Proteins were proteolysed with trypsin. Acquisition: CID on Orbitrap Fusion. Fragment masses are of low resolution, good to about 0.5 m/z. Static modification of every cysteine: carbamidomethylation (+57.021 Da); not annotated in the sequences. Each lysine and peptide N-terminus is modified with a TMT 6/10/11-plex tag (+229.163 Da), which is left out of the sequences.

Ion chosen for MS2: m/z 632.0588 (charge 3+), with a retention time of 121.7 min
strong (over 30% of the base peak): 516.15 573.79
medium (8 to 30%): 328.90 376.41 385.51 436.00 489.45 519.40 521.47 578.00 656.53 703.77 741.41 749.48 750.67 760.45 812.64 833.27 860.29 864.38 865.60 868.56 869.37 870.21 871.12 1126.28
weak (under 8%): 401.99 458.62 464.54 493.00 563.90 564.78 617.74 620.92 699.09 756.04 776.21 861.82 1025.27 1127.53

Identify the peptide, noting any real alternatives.
NTKLDDLFLK - near certain

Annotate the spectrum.
376.41 -> y1 | 489.45 -> y2 | 749.48 -> y4 | 864.38 -> y5 | 776.21 -> y9++ | 401.99 -> b3++ | 458.62 -> b4++ | 516.15 -> b5++ | 573.79 -> b6++ | 703.77 -> b8++ | 1127.53 -> b6-H2O | 620.92 -> b7-H2O++ | 750.67 -> y4 isotope